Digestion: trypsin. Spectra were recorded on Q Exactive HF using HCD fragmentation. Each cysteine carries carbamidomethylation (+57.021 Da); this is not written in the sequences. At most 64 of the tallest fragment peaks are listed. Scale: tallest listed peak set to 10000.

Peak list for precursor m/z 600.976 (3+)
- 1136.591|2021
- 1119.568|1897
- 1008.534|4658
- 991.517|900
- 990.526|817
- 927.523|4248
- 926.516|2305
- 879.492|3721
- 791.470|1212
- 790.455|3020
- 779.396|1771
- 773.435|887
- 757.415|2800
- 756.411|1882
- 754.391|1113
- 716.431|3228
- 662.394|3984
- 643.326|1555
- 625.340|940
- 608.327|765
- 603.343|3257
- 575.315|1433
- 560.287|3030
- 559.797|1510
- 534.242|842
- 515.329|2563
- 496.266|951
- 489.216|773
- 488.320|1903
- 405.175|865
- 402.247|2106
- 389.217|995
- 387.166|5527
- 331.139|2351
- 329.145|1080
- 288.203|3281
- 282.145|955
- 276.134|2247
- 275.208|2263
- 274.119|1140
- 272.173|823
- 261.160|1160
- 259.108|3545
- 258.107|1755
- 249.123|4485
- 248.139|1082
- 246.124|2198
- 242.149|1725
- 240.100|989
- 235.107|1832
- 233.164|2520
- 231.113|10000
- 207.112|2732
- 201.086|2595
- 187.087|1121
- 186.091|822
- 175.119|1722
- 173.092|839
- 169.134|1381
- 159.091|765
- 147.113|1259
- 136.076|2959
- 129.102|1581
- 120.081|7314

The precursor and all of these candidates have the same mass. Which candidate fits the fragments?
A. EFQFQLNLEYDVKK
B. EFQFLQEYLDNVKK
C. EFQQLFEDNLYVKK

The answer is B, EFQFLQEYLDNVKK. b and y ion matches: 5 for A, 10 for B and 5 for C.

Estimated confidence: high
Peak assignments: 120.081 immonium F, 129.102 y1-H2O, 136.076 immonium Y, 147.113 y1, 233.164 internal FL-CO, 242.149 internal LQ, 248.139 internal FQ-CO, 249.123 a2, 258.107 internal QE, 259.108 b2-H2O, 261.160 internal FL, 275.208 y2, 276.134 internal FQ, 329.145 internal DNV, 387.166 b3-H2O, 389.217 internal QFL, 405.175 b3, 488.320 y4, 534.242 b4-H2O, 559.797 y9-H2O^2+, 560.287 y9-NH3^2+, 603.343 y5, 625.340 y10^2+, 716.431 y6, 754.391 y12-NH3^2+, 879.492 y7, 990.526 y8-H2O, 991.517 y8-NH3, 1008.534 y8, 1119.568 y9-NH3, 1136.591 y9